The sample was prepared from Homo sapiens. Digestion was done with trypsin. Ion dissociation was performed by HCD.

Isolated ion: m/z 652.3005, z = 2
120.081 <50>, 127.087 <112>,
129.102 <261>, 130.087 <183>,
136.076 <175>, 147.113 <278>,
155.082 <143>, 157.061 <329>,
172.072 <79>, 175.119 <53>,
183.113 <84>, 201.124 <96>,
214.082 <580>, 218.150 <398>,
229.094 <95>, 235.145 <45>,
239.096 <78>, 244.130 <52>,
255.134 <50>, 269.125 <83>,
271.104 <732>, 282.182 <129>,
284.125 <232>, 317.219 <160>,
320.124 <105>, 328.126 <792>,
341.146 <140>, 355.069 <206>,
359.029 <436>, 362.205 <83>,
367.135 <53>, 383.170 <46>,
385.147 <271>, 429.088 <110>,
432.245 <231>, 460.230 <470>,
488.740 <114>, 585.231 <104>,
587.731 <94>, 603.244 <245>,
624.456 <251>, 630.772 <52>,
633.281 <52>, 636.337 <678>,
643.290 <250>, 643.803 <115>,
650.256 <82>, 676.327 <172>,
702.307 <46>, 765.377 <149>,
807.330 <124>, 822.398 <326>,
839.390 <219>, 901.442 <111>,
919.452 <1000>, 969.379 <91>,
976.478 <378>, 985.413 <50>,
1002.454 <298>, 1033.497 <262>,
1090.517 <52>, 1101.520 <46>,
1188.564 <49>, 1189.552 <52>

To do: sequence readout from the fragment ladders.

The precursor sits at m/z 652.3005 with charge 2+, so the neutral mass is 1302.586 Da.

Reading from the C-terminal end, the y series starts at water plus a proton (19.018):
y1 147.113: +128.095 = K
y2 218.150: +71.037 = A
y3 317.219: +99.069 = V
y4 432.245: +115.026 = D
y6 636.337: +204.092 = a gap consistent with F + G
y7 765.377: +129.040 = E
y8 822.398: +57.021 = G
y9 919.452: +97.054 = P
y10 976.478: +57.026 = G
y11 1033.497: +57.019 = G
y12 1090.517: +57.020 = G
Final y -> MH+: 213.08 = a gap of unknown composition

Starting from a proton (1.007), the b series reads from the N-terminus:
b? 157.061: +156.054 = a gap of unknown composition
b? 214.082: +57.021 = G
b? 271.104: +57.022 = G
b? 328.126: +57.022 = G
b? 385.147: +57.021 = G

Reading, N- to C-terminus: <gap 156.054>GGGGPGE<gap 204.092>DVAK (unresolved stretches are given as masses).

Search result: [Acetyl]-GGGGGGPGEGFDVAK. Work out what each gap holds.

[Acetyl]-GG accounts for the 156.054 gap (calc. 156.053).
GF accounts for the 204.092 gap (calc. 204.090).
Whole peptide: calculated 1302.584 Da, measured 1302.586.

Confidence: near certain
Fragment annotation: 120.08 is imm(F) | 127.09 is int. GP-CO | 129.10 is y1-H2O | 130.09 is y1-NH3 | 147.11 is y1 | 155.08 is int. GP | 157.06 is b2 | 172.07 is int. GGG | 201.12 is y2-NH3 | 214.08 is b3 | 218.15 is y2 | 229.09 is int. GGGG | 269.13 is int. GGGP | 271.10 is b4 | 284.13 is int. PGE | 317.22 is y3 | 320.12 is int. GFD | 328.13 is b5 | 341.15 is int. GPGE | 367.14 is b6-H2O | 385.15 is b6 | 432.25 is y4 | 460.23 is y9 2+ | 488.74 is y10 2+ | 603.24 is int. PGEGFD | 636.34 is y6 | 643.29 is parent-H2O 2+ | 650.26 is b9-H2O | 765.38 is y7 | 822.40 is y8 | 901.44 is y9-H2O | 919.45 is y9 | 969.38 is b12-H2O | 976.48 is y10 | 1033.50 is y11 | 1090.52 is y12